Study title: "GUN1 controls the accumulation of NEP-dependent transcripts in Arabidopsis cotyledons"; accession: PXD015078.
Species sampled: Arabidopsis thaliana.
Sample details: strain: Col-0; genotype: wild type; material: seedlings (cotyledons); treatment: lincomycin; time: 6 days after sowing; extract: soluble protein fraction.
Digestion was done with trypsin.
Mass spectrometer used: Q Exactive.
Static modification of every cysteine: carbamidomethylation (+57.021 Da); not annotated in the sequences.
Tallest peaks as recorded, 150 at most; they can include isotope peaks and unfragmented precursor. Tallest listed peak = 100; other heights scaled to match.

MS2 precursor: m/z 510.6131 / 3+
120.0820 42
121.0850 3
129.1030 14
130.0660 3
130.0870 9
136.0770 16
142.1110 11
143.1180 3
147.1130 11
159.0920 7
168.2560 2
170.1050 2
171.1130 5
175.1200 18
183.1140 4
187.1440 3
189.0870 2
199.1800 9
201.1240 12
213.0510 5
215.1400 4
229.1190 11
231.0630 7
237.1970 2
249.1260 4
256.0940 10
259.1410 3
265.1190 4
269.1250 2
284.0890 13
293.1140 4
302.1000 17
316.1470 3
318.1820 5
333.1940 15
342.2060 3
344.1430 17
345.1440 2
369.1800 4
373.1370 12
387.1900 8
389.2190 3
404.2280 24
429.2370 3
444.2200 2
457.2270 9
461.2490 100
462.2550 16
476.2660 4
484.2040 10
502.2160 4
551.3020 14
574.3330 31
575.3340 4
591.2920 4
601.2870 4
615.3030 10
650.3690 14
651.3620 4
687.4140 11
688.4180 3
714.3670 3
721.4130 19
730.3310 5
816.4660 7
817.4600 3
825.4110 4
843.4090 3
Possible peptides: {"IDDISAVELIGGATR": "99%"}
Modified residues: none | Molecular formula: C65H112N18O24 | Neutral mass: 1528.817 Da | Stretches of unproven order: I1-D2, S5-A6, G12-T14
Peak labels: internal AV-CO 143.1180; internal AV 171.1130; y_1 175.1200; a_2 201.1240; b_2 229.1190; internal DD 231.0630; y_2-NH3 259.1410; a_3 316.1470; internal VEL 342.2060; b_3 344.1430; b_3+i 345.1440; internal DISA 387.1900; y_4 404.2280; a_4 429.2370; y_5-NH3 444.2200; b_4 457.2270; y_5 461.2490; y_5+i 462.2550; y_6 574.3330; y_6+i 575.3340; b_6 615.3030; y_13^2 651.3620; y_7 687.4140; y_7+i 688.4180; b_7 714.3670; y_8 816.4660; b_8-H2O 825.4110; b_8 843.4090